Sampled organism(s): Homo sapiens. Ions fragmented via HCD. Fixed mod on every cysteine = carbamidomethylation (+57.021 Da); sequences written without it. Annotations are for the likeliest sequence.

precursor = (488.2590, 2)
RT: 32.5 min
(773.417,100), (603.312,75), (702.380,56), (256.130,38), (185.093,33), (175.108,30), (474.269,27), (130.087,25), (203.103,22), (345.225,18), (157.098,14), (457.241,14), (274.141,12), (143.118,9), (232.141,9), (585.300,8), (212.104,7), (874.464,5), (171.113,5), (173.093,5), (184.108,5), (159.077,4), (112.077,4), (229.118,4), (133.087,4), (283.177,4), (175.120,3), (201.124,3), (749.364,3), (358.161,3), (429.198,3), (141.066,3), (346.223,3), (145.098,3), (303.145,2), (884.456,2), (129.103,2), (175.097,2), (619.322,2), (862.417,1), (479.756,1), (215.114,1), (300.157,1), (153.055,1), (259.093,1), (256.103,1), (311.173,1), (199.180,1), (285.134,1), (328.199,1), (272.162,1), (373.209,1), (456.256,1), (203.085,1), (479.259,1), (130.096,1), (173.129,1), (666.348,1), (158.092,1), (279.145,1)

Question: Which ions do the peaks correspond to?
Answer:
175.120: y1
232.141: y2
345.225: y3
474.269: y4
603.312: y5
702.380: y6
773.417: y7
874.464: y8
203.103: b2
274.141: b3
373.209: b4
158.092: y1-NH3
215.114: y2-NH3
328.199: y3-NH3
456.256: y4-H2O
457.241: y4-NH3
585.300: y5-H2O
185.093: b2-H2O
256.130: b3-H2O
175.108: a2
479.259: p-H2O++
143.118: int AV-CO
145.098: int TA-CO
171.113: int AV
173.093: int TA
201.124: int VE-CO
229.118: int VE
259.093: int EE
272.162: int TAV
300.157: int AVE
358.161: int VEE
429.198: int AVEE

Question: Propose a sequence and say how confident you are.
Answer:
- TTAVEEIGR (confidence 0.99)

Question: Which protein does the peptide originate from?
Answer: MAP3K12-binding inhibitory protein 1 (MBIP, Q9NS73), residues 98 to 106.

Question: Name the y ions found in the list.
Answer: y1, y2, y3, y4, y5, y6, y7 and y8.

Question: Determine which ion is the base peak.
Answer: m/z 773.417 is y7: the last 7 residues (AVEEIGR), charge 1+.

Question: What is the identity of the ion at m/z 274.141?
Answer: m/z 274.141 is b3: the first 3 residues (TTA), charge 1+.